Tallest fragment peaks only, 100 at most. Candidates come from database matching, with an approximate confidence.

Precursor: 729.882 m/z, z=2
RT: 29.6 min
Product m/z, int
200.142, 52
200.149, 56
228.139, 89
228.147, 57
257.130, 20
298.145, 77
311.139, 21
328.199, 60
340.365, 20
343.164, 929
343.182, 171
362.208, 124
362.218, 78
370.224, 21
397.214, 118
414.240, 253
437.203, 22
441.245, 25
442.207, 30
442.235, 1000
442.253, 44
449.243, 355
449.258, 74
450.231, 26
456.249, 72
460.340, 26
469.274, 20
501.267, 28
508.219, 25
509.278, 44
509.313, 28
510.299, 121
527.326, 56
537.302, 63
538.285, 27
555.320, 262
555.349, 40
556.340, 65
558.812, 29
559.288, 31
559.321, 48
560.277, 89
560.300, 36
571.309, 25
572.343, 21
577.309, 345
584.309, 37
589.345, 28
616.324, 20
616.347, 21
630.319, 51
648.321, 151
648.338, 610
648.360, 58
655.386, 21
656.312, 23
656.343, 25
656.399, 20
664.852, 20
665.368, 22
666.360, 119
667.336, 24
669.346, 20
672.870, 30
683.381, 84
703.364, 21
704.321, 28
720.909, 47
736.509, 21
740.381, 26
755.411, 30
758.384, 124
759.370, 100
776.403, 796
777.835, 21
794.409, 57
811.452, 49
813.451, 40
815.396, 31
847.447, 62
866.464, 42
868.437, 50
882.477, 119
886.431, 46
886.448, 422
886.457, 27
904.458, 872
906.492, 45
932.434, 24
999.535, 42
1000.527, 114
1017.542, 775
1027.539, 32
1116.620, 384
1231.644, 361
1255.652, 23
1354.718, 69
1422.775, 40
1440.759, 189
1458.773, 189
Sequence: [+57.0215]-GLDVIQQAQSGTGK (85%) / anything else (15%)
Modified residues: carbamidomethylation on the N-terminus
Chemical formula: C60H103N19O23
Backbone bonds with an ion: 11 of 13
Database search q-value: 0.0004
Precursor neutral mass: 1457.749 Da
Residues whose order the peaks leave open: G11-T12, G13-K14
Assignments:
mz,ion
442.235,b4
343.164,b3
904.458,y9
776.403,y8
1017.542,y10
648.338,y7
886.448,y9-H2O
1116.620,y11
1231.644,y12
449.243,y5
577.309,y6
555.320,b5
414.240,a4
1458.773,parent
362.208,y4
758.384,y8-H2O
666.360,b6-NH3
882.477,b8
1000.527,y10-NH3
759.370,y8-NH3
228.139,b2
560.277,y6-NH3
683.381,b6
456.249,internal DVIQ
537.302,b5-H2O
794.409,b7-NH3
527.326,a5
200.142,a2
630.319,y7-H2O
811.452,b7
509.278,y10²⁺
999.535,y10-H2O
559.288,y6-H2O
672.870,y13²⁺
558.812,y11²⁺
1255.652,b12
665.368,b6-H2O
655.386,a6
257.130,internal QQ
616.324,y12²⁺

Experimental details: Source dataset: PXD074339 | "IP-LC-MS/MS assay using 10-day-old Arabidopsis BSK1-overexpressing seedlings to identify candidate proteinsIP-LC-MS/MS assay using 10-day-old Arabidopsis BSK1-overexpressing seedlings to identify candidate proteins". Species: Arabidopsis thaliana. The sample: material: seedlings; time: 10 days; extract: anti-GFP immunoprecipitation. The sample was digested using trypsin. Instrument = timsTOF Pro; fragmentation = CID.